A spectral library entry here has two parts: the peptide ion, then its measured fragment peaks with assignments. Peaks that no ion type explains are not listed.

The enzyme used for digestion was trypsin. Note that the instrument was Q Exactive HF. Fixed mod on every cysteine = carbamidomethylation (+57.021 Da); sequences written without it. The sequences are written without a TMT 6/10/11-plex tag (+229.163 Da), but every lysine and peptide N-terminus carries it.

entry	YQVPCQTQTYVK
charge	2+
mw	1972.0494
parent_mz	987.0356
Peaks
521.294 -> I=1.000 "b2"
620.363 -> I=0.490 "b3"
230.171 -> I=0.468 "tag ion"
1353.703 -> I=0.416 "y9"
592.367 -> I=0.278 "a3"
376.277 -> I=0.275 "y1"
393.235 -> I=0.265 "b1"
475.345 -> I=0.140 "y2"
493.298 -> I=0.140 "a2"
739.454 -> I=0.113 "y4"
968.559 -> I=0.100 "y6"
638.408 -> I=0.091 "y3"
365.239 -> I=0.088 "a1"
1005.503 -> I=0.050 "b6"
386.150 -> I=0.043 "int(PCQ)"
867.510 -> I=0.041 "y5"
1452.752 -> I=0.038 "y10"
487.196 -> I=0.034 "int(PCQT)"
1096.622 -> I=0.032 "y7"
615.257 -> I=0.031 "int(PCQTQ)"
//
Match confidence: 99%

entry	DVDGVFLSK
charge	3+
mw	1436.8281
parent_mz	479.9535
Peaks
120.081 -> I=1.000 "immonium F"
463.309 -> I=0.708 "y2"
616.316 -> I=0.502 "b4"
715.384 -> I=0.317 "b5"
687.389 -> I=0.279 "a5"
559.294 -> I=0.227 "b3"
576.394 -> I=0.167 "y3"
376.277 -> I=0.161 "y1"
230.171 -> I=0.155 "tag ion"
345.198 -> I=0.097 "b1"
862.453 -> I=0.076 "b6"
444.267 -> I=0.045 "b2"
723.461 -> I=0.039 "y4"
834.459 -> I=0.037 "a6"
416.272 -> I=0.027 "a2"
558.383 -> I=0.024 "y3-H2O"
445.300 -> I=0.018 "y2-H2O"
//
Match confidence: 99%